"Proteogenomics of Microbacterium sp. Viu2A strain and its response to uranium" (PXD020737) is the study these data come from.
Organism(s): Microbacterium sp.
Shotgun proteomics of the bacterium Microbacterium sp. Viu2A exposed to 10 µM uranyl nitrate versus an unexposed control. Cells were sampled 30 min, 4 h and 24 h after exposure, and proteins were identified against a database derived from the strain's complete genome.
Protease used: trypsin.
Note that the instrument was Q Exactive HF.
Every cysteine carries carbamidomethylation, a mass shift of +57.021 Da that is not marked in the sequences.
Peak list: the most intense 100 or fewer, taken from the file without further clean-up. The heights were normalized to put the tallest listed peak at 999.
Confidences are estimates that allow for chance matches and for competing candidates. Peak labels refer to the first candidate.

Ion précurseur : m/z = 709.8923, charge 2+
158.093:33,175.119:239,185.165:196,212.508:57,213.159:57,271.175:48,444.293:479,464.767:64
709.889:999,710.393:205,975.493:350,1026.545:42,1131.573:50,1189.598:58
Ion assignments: 158.093 y1-NH3; 175.119 y1; 185.165 a2; 213.159 b2; 271.175 y2-NH3; 444.293 y4; 464.767 y8^2+; 709.889 precursor^2+; 710.393 precursor^2+ M+1; 975.493 b8; 1026.545 y9-NH3; 1131.573 b10; 1189.598 y10-NH3
Putative peptide: VIYDRNVDGVLR (90%)
Modifications: none
Theoretical neutral mass: 1417.7678 Da
Precursor error: +1.6 ppm
Explained intensity: 98%
Backbone bonds with an ion: 5 of 11
Observed mass: 1417.770 Da
Order not fixed by the main ion series: V1-I2, Y3-D4, R5-D8, G9-V10